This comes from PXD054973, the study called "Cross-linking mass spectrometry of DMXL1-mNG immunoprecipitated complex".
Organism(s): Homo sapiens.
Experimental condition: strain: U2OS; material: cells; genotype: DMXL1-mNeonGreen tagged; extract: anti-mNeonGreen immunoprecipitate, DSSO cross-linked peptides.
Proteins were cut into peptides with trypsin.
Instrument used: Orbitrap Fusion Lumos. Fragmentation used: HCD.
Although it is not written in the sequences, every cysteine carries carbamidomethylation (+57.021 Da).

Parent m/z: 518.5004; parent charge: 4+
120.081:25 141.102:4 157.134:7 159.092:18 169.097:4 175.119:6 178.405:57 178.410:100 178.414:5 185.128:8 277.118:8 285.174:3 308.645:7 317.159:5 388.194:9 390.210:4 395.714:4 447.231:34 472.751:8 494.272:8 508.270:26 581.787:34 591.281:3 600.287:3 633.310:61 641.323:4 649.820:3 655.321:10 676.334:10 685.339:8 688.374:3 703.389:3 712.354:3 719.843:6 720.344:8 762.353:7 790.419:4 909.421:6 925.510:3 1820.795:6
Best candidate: PAGGAVLHSPGAM[Oxidation]FEWGSQR (98%)
Chemical formula: C91H135N27O27S | Calculated monoisotopic mass: 2069.9741 Da | Matched intensity: 54% | Cleavages seen: 11 of 19 | Protein: Protein rogdi homolog (ROGDI, Q9GZN7) | Protein positions: 219-238 | Observed mass: 2069.972 Da
Fragment ions:
120.081 25 imm(F)
141.102 4 a2
157.134 7 n/a
159.092 18 imm(W)
169.097 4 b2
175.119 6 y1
178.405 57 n/a
178.410 100 n/a
178.414 5 n/a
185.128 8 n/a
277.118 8 int. FE
285.174 3 n/a
308.645 7 y5-NH3²⁺
317.159 5 y5²⁺
388.194 9 n/a
390.210 4 y3
395.714 4 b9²⁺
447.231 34 y4
472.751 8 b11²⁺
494.272 8 n/a
508.270 26 b12²⁺
581.787 34 b13²⁺
591.281 3 n/a
600.287 3 n/a
633.310 61 y5
641.323 4 n/a
649.820 3 n/a
655.321 10 b14²⁺
676.334 10 n/a
685.339 8 n/a
688.374 3 n/a
703.389 3 b8
712.354 3 n/a
719.843 6 b15²⁺
720.344 8 b15²⁺ iso1
762.353 7 y6
790.419 4 b9
909.421 6 y7
925.510 3 n/a
1820.795 6 n/a